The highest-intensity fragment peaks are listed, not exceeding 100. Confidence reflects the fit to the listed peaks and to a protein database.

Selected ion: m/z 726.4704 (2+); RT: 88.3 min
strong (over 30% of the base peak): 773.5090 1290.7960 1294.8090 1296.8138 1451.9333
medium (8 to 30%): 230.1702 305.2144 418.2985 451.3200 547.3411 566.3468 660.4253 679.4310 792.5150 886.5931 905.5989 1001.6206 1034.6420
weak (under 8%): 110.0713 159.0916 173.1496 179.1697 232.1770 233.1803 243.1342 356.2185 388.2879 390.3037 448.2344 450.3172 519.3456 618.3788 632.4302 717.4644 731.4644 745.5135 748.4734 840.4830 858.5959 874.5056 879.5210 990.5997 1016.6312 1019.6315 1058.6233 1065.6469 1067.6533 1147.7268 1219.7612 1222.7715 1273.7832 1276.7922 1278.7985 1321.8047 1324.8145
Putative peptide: [TMTpro]-LELLIDK[TMTpro] (99%)
PTMs: a TMTpro tag on the N-terminus and a TMTpro tag on K7; Matched intensity: 66%; Bond coverage: 6 of 6; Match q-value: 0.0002; Precursor neutral mass: 1450.926 Da; Residues the ladder does not order: none
Matched peaks: 1451.93 = parent | 773.51 = b4 | 451.32 = y1 | 660.43 = b3 | 547.34 = b2 | 1001.62 = b6 | 679.43 = y3 | 566.35 = y2 | 886.59 = b5 | 418.30 = b1 | 792.52 = y4 | 1034.64 = y6 | 305.21 = intact tag | 905.60 = y5 | 390.30 = a1 | 745.51 = a4 | 632.43 = a3 | 717.46 = parent-18^2+ | 519.35 = a2 | 1016.63 = y6-18 | 858.60 = a5 | 243.13 = internal EL | 356.22 = internal ELL

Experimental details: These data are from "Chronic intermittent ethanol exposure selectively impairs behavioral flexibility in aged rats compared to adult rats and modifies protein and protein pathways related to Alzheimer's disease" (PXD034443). Organism: Rattus norvegicus. The sample: material: hippocampus; time: young adult (8 weeks old at start); tmt mix: ethanol gavage and water gavage rats; fraction: 11. The digestion used trypsin. The mass spectrometer used for acquisition was Q Exactive HF.